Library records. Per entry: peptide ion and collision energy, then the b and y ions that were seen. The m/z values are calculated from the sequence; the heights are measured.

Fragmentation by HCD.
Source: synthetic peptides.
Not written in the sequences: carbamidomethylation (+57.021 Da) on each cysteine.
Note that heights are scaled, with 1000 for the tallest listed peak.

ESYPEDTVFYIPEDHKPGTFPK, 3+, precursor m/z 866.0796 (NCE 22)
mz:147.113, height:20, label:y1+
mz:217.082, height:74, label:b2+
mz:380.145, height:80, label:b3+
mz:456.259, height:46, label:y8++
mz:626.820, height:217, label:y11++
mz:646.356, height:38, label:y6+
mz:683.362, height:93, label:y12++
mz:764.893, height:82, label:y13++
mz:838.428, height:277, label:y14++
mz:887.962, height:126, label:y15++
mz:938.486, height:103, label:y16++
mz:995.999, height:174, label:y17++
mz:1060.520, height:70, label:y18++
mz:1109.047, height:1000, label:y19++
mz:1190.578, height:66, label:y20++
mz:1252.632, height:87, label:y11+

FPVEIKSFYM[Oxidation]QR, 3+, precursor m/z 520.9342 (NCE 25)
mz:175.119, height:48, label:y1+
mz:245.128, height:184, label:b2+
mz:303.178, height:15, label:y2+
mz:307.142, height:15, label:y4++
mz:344.197, height:47, label:b3+
mz:380.676, height:16, label:y5++
mz:401.229, height:16, label:b7++
mz:424.192, height:42, label:y6++
mz:450.213, height:24, label:y3+
mz:473.239, height:48, label:b4+
mz:488.239, height:73, label:y7++
mz:544.781, height:177, label:y8++
mz:586.324, height:16, label:b5+
mz:609.303, height:372, label:y9++
mz:613.276, height:94, label:y4+
mz:658.837, height:1000, label:y10++
mz:707.363, height:696, label:y11++
mz:714.419, height:24, label:b6+
mz:760.345, height:79, label:y5+
mz:847.377, height:133, label:y6+
mz:975.472, height:25, label:y7+

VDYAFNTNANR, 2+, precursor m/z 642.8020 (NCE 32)
mz:175.119, height:90, label:y1+
mz:215.103, height:366, label:b2+
mz:289.162, height:73, label:y2+
mz:360.199, height:84, label:y3+
mz:378.166, height:423, label:b3+
mz:418.704, height:32, label:y7++
mz:449.203, height:107, label:b4+
mz:454.223, height:6, label:y8++
mz:474.242, height:174, label:y4+
mz:535.754, height:23, label:y9++
mz:575.290, height:322, label:y5+
mz:596.271, height:13, label:b5+
mz:689.333, height:724, label:y6+
mz:710.314, height:5, label:b6+
mz:811.362, height:2, label:b7+
mz:836.401, height:1000, label:y7+
mz:907.438, height:545, label:y8+
mz:996.442, height:2, label:b9+
mz:1070.501, height:230, label:y9+
mz:1185.528, height:141, label:y10+

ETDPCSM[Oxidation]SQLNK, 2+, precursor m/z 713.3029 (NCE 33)
mz:147.113, height:97, label:y1+
mz:231.098, height:42, label:b2+
mz:261.156, height:236, label:y2+
mz:346.124, height:36, label:b3+
mz:374.240, height:125, label:y3+
mz:492.218, height:37, label:y8++
mz:502.298, height:42, label:y4+
mz:540.744, height:1000, label:y9++
mz:589.330, height:134, label:y5+
mz:598.258, height:76, label:y10++
mz:603.208, height:6, label:b5+
mz:690.240, height:6, label:b6+
mz:736.366, height:75, label:y6+
mz:823.398, height:253, label:y7+
mz:837.275, height:7, label:b7+
mz:924.307, height:10, label:b8+
mz:983.428, height:152, label:y8+
mz:1080.481, height:312, label:y9+
mz:1165.450, height:7, label:b10+
mz:1195.508, height:59, label:y10+

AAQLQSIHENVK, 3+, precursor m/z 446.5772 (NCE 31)
mz:143.081, height:883, label:b2+
mz:147.113, height:827, label:y1+
mz:246.181, height:143, label:y2+
mz:271.140, height:259, label:b3+
mz:313.666, height:253, label:y5++
mz:360.224, height:227, label:y3+
mz:370.208, height:165, label:y6++
mz:413.725, height:383, label:y7++
mz:477.754, height:465, label:y8++
mz:489.267, height:360, label:y4+
mz:534.296, height:1000, label:y9++
mz:598.325, height:190, label:y10++
mz:626.326, height:794, label:y5+
mz:633.844, height:269, label:y11++
mz:739.410, height:195, label:y6+
mz:826.442, height:936, label:y7+
mz:954.500, height:425, label:y8+
mz:1067.584, height:163, label:y9+

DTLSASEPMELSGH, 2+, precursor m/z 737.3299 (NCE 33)
mz:156.077, height:925, label:y1+
mz:213.098, height:241, label:y2+
mz:217.082, height:581, label:b2+
mz:300.130, height:456, label:y3+
mz:330.166, height:119, label:b3+
mz:385.679, height:99, label:y7++
mz:413.214, height:359, label:y4+
mz:417.198, height:132, label:b4+
mz:488.235, height:59, label:b5+
mz:542.257, height:179, label:y5+
mz:575.267, height:30, label:b6+
mz:673.297, height:74, label:y6+
mz:704.310, height:18, label:b7+
mz:770.350, height:1000, label:y7+
mz:899.393, height:100, label:y8+
mz:932.403, height:18, label:b9+
mz:986.425, height:299, label:y9+
mz:1057.462, height:182, label:y10+
mz:1144.494, height:247, label:y11+
mz:1257.578, height:14, label:y12+

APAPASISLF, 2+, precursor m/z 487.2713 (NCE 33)
mz:166.086, height:1000, label:y1+
mz:169.097, height:114, label:b2+
mz:240.134, height:75, label:b3+
mz:279.170, height:94, label:y2+
mz:337.187, height:108, label:b4+
mz:408.224, height:77, label:b5+
mz:495.256, height:111, label:b6+
mz:608.340, height:66, label:b7+
mz:695.372, height:135, label:b8+

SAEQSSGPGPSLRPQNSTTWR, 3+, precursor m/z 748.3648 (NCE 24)
mz:159.076, height:196, label:b2+
mz:175.119, height:35, label:y1+
mz:288.119, height:164, label:b3+
mz:416.178, height:125, label:b4+
mz:495.244, height:29, label:y8++
mz:503.210, height:118, label:b5+
mz:573.294, height:72, label:y9++
mz:590.242, height:62, label:b6+
mz:629.836, height:31, label:y10++
mz:721.879, height:186, label:y12++
mz:740.363, height:165, label:b15++
mz:750.389, height:53, label:y13++
mz:798.916, height:799, label:y14++
mz:827.426, height:743, label:y15++
mz:870.942, height:663, label:y16++
mz:914.458, height:1000, label:y17++
mz:978.488, height:273, label:y18++
mz:1043.009, height:71, label:y19++
mz:1254.607, height:35, label:b13+

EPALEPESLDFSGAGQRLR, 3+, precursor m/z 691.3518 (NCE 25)
mz:175.119, height:7, label:y1+
mz:227.103, height:10, label:b2+
mz:298.140, height:10, label:b3+
mz:411.224, height:18, label:b4+
mz:496.275, height:33, label:y9++
mz:540.266, height:19, label:b5+
mz:553.789, height:17, label:y10++
mz:610.331, height:16, label:y11++
mz:653.847, height:45, label:y12++
mz:718.368, height:18, label:y13++
mz:766.894, height:1000, label:y14++
mz:831.416, height:229, label:y15++
mz:887.958, height:48, label:y16++
mz:923.476, height:57, label:y17++

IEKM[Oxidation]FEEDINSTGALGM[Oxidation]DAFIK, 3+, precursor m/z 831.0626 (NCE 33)
mz:147.113, height:434, label:y1+
mz:204.136, height:68, label:y3++
mz:243.134, height:202, label:b2+
mz:260.197, height:176, label:y2+
mz:407.265, height:150, label:y3+
mz:455.739, height:123, label:y8++
mz:478.302, height:310, label:y4+
mz:519.726, height:399, label:b8++
mz:593.329, height:158, label:y5+
mz:633.290, height:124, label:b10++
mz:665.333, height:124, label:b5+
mz:740.365, height:150, label:y6+
mz:794.375, height:157, label:b6+
mz:797.386, height:1000, label:y7+
mz:910.470, height:523, label:y8+
mz:981.507, height:215, label:y9+
mz:1139.577, height:171, label:y11+
mz:1151.529, height:134, label:b9+
mz:1226.609, height:155, label:y12+
mz:1340.651, height:115, label:y13+

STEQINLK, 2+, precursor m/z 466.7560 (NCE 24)
mz:147.113, height:89, label:y1+
mz:189.087, height:455, label:b2+
mz:244.166, height:2, label:y4++
mz:260.197, height:80, label:y2+
mz:308.195, height:8, label:y5++
mz:318.130, height:31, label:b3+
mz:372.716, height:60, label:y6++
mz:374.240, height:207, label:y3+
mz:423.240, height:158, label:y7++
mz:446.188, height:52, label:b4+
mz:487.324, height:224, label:y4+
mz:559.272, height:24, label:b5+
mz:615.382, height:384, label:y5+
mz:673.315, height:11, label:b6+
mz:744.425, height:1000, label:y6+
mz:786.399, height:17, label:b7+
mz:845.473, height:41, label:y7+

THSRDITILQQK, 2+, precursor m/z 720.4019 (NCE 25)
mz:147.113, height:502, label:y1+
mz:239.114, height:277, label:b2+
mz:275.171, height:340, label:y2+
mz:516.314, height:736, label:y4+
mz:519.291, height:648, label:b9++
mz:583.320, height:414, label:b10++
mz:629.398, height:253, label:y5+
mz:647.349, height:811, label:b11++
mz:669.878, height:244, label:y11++
mz:811.406, height:258, label:b7+
mz:843.530, height:261, label:y7+
mz:924.490, height:795, label:b8+
mz:1037.574, height:860, label:b9+
mz:1165.632, height:1000, label:b10+

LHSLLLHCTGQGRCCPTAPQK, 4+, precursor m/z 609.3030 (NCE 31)
mz:147.113, height:283, label:y1+
mz:251.150, height:810, label:b2+
mz:338.182, height:72, label:b3+
mz:372.224, height:267, label:y3+
mz:407.750, height:155, label:b7++
mz:487.766, height:64, label:b8++
mz:564.350, height:133, label:b5+
mz:586.592, height:215, label:y15+++
mz:664.650, height:100, label:b17+++
mz:677.434, height:149, label:b6+
mz:680.316, height:151, label:y12++
mz:728.687, height:1000, label:y19+++
mz:730.840, height:346, label:y13++
mz:774.374, height:162, label:y20+++
mz:810.856, height:400, label:y14++
mz:879.385, height:133, label:y15++
mz:935.927, height:81, label:y16++
mz:1031.990, height:68, label:b18++

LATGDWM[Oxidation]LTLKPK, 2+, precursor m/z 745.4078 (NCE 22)
mz:147.113, height:51, label:y1+
mz:185.128, height:135, label:b2+
mz:244.166, height:568, label:y2+
mz:286.176, height:61, label:b3+
mz:372.261, height:175, label:y3+
mz:458.225, height:141, label:b5+
mz:485.345, height:43, label:y4+
mz:574.313, height:46, label:y9++
mz:586.392, height:107, label:y5+
mz:602.823, height:260, label:y10++
mz:653.347, height:1000, label:y11++
mz:688.866, height:329, label:y12++
mz:699.476, height:73, label:y6+
mz:791.339, height:47, label:b7+
mz:846.512, height:104, label:y7+
mz:1032.591, height:285, label:y8+
mz:1118.555, height:133, label:b10+
mz:1204.639, height:135, label:y10+
mz:1246.650, height:181, label:b11+
mz:1305.687, height:136, label:y11+